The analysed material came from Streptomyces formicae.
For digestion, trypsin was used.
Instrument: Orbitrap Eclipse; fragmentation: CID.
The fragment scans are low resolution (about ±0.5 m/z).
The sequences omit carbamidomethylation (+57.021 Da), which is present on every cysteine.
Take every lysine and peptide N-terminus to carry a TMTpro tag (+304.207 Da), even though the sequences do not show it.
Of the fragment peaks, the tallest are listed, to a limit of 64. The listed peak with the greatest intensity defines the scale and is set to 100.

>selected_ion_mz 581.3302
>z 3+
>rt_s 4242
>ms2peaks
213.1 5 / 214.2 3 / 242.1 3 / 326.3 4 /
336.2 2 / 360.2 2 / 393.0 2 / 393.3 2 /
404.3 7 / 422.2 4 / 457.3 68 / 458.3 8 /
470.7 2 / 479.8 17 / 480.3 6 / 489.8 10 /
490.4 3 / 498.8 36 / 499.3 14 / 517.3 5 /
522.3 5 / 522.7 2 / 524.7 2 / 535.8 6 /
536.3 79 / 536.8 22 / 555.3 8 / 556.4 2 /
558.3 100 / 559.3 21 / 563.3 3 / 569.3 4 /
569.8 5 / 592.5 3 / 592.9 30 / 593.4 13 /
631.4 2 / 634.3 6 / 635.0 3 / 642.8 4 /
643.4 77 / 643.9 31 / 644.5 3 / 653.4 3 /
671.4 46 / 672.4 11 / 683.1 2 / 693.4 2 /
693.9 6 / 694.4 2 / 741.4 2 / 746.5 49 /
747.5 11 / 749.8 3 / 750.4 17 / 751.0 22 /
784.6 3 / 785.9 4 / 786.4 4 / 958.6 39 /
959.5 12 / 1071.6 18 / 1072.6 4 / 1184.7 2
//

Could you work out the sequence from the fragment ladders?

Converting the precursor at m/z 581.3302 (3+) to neutral mass gives 1740.969 Da.

y series from the C-terminal end, starting value H2O + H+ (19.018):
y? 360.2: +341.2 = a gap that this step does not resolve
y? 457.3: +97.1 = P
y? 558.3: +101.0 = T
y? 671.4: +113.1 = L/I
What remains between the final y ion and the whole peptide (MH+)? 1070.6 = a gap that this step does not resolve

b series, read from the N-terminus, starting from a proton (1.007):
b1 404.3: +403.3 = V with the terminal +304.21
b2 517.3: +113.0 = L/I
b? 631.4: +114.1 = perhaps N, or G + G
b? 746.5: +115.1 = D
b? 958.6: +212.1 = maybe D + P, or L/I + V; order not shown
b? 1071.6: +113.0 = L/I
b? 1184.7: +113.1 = L/I

Reading, N- to C-terminus: VL[114.1]D[212.1]LLTP[341.2] (unresolved stretches are given as masses). L stands for leucine or isoleucine, which have the same mass.

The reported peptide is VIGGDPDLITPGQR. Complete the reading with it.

GG weighs 114.043, for the gap of 114.1.
PD weighs 212.080, for the gap of 212.1.
GQR weighs 341.181, for the gap of 341.2.
The whole peptide comes to 1740.969 Da, against 1740.969 measured.

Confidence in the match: 0.99
Fragment annotation: 336.2 = y6²⁺; 360.2 = y3; 404.3 = b1; 457.3 = y4; 458.3 = y4+i; 479.8 = b7²⁺; 489.8 = y9-H2O²⁺; 498.8 = y9²⁺; 517.3 = b2; 536.3 = b8²⁺; 558.3 = y5; 559.3 = y5+i; 592.9 = b9²⁺; 631.4 = b4; 634.3 = b10-H2O²⁺; 643.4 = b10²⁺; 653.4 = y6-H2O; 671.4 = y6; 672.4 = y6+i; 746.5 = b5; 747.5 = b5+i; 958.6 = b7; 959.5 = b7+i; 1071.6 = b8; 1072.6 = b8+i; 1184.7 = b9